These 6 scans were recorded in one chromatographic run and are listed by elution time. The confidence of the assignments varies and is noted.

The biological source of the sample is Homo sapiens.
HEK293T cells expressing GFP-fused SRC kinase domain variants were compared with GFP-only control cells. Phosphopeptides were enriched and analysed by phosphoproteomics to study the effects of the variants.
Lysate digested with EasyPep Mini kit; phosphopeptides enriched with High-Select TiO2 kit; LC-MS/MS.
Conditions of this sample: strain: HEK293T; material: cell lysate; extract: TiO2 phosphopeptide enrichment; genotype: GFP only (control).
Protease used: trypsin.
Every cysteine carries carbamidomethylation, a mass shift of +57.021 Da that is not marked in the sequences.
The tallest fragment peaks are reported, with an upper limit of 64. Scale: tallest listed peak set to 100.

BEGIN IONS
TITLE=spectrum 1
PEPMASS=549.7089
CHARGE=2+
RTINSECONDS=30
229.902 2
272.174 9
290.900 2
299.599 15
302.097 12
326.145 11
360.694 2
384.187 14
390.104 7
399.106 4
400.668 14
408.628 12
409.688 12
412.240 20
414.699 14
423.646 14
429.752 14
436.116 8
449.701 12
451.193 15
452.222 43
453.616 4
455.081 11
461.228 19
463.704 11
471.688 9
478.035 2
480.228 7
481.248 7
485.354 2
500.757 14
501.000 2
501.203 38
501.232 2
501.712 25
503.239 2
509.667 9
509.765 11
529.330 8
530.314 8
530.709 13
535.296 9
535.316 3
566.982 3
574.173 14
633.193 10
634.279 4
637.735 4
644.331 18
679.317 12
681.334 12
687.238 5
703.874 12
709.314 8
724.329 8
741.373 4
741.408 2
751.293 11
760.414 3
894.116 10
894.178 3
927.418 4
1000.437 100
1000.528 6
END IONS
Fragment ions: 272.174 (y2 +PR); 644.331 (y5 +DEK); 455.081 (b4); 414.699 (y7-H3PO4²⁺)
Peptide call: GDS(+79.97)DDEKPR, probability 30%
Neutral mass: 1097.403 Da

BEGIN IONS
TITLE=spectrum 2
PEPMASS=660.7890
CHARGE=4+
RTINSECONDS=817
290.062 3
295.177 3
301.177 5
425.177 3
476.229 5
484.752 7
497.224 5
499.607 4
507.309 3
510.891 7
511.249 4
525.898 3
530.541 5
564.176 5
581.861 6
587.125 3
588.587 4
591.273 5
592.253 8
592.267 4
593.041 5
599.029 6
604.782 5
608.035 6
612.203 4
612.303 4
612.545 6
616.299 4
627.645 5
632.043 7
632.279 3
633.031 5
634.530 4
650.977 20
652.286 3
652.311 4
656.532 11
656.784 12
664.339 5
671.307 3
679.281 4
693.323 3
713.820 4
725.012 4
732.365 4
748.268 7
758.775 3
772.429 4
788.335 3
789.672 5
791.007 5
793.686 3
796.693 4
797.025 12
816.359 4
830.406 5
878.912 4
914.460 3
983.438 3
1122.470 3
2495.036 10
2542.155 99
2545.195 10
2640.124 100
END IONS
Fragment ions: none
Peptide call: unknown
Neutral mass: 2639.127 Da

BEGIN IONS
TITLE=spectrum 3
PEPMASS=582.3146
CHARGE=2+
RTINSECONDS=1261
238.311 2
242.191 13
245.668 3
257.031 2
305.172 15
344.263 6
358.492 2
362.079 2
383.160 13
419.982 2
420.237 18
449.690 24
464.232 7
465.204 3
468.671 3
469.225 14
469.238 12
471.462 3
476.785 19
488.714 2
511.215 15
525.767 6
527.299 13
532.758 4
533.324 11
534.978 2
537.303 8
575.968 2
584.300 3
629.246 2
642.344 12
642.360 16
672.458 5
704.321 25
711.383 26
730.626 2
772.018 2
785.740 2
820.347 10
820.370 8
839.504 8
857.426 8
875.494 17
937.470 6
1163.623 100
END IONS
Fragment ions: 464.232 (y4); 525.767 (y9²⁺); 242.191 (b2 +LK); 1163.623 (p)
Peptide call: LKLTEDTSEK, probability 50%
Neutral mass: 1162.615 Da

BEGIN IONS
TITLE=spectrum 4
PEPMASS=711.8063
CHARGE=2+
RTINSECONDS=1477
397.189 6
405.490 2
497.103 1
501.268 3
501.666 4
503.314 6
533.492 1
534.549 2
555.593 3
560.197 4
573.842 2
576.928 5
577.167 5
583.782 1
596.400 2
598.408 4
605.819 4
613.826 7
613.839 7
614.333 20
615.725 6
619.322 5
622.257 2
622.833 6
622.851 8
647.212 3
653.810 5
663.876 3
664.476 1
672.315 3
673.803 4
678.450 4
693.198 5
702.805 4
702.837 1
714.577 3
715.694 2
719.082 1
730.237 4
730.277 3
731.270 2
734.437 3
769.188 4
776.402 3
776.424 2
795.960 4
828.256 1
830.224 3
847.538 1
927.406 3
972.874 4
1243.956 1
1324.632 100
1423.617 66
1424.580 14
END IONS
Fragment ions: none
Peptide call: unidentified
Neutral mass: 1421.598 Da

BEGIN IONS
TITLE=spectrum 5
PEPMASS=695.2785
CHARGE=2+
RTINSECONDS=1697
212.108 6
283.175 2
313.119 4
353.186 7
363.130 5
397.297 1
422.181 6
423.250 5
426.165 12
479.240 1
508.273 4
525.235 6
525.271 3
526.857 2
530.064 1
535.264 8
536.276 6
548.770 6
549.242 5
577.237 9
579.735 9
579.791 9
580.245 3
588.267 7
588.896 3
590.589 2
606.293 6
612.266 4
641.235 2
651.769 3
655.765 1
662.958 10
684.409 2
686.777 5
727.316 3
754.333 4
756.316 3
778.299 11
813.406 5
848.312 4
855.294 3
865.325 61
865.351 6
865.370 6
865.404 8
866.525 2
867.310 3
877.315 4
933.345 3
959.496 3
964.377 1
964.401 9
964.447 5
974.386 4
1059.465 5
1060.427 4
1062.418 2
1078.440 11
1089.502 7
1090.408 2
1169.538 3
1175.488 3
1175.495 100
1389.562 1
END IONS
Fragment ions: none
Peptide call: none found
Neutral mass: 1388.542 Da

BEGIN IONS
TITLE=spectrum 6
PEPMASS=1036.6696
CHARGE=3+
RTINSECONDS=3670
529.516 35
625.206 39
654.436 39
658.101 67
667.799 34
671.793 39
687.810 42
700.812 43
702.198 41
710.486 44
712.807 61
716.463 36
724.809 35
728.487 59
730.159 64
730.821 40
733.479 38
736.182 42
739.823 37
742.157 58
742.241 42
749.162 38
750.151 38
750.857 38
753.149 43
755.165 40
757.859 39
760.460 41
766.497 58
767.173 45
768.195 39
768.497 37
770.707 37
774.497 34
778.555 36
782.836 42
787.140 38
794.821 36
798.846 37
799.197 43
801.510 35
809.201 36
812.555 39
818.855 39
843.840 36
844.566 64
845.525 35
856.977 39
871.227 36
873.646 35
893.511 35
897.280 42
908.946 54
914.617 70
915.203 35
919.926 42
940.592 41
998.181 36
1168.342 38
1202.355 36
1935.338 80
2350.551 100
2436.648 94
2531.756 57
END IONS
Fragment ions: none
Peptide call: not identified
Neutral mass: 3106.987 Da